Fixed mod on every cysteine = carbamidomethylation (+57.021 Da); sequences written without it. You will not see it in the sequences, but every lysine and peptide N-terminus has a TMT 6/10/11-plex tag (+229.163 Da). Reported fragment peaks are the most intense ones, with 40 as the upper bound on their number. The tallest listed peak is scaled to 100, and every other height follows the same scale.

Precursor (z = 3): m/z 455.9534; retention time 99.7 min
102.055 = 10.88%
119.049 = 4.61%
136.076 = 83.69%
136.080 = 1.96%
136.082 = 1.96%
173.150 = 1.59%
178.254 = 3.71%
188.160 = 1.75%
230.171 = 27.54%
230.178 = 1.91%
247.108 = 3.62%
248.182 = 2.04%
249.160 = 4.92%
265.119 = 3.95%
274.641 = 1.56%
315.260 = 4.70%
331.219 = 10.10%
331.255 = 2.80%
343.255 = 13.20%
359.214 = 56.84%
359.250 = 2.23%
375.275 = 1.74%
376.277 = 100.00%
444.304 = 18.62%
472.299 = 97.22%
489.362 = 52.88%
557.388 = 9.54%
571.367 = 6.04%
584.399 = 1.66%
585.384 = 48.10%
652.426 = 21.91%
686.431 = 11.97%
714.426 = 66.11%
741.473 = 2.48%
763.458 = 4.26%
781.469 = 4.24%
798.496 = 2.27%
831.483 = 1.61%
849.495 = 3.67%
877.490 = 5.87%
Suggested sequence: EIIEYLK [0.60]; ELIEYLK [0.40]
Mass alone cannot separate the I and L versions.
Observed mass: 1364.838 Da
Fragment annotation (best match): [(376.277, "y1 +K"), (489.362, "y2 +L"), (652.426, "y3 +Y"), (781.469, "y4 +E"), (359.214, "b1 +E"), (472.299, "b2 +I"), (585.384, "b3 +I"), (714.426, "b4 +E"), (877.490, "b5 +Y"), (359.250, "y1-NH3"), (763.458, "y4-H2O"), (331.219, "a1"), (444.304, "a2"), (557.388, "a3"), (686.431, "a4"), (849.495, "a5"), (102.055, "E immonium"), (136.076, "Y immonium"), (230.171, "intact tag")]

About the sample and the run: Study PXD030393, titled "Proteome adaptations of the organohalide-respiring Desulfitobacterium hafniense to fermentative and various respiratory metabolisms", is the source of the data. The analysed material came from Desulfitobacterium hafniense DCB-2. Sample conditions: strain: DCB-2; material: cells; extract: OFF-Gel peptide fraction; fraction: 02. Proteins were subjected to digestion with trypsin. The fragmentation method was HCD, and the measurements were made on Orbitrap Fusion Lumos.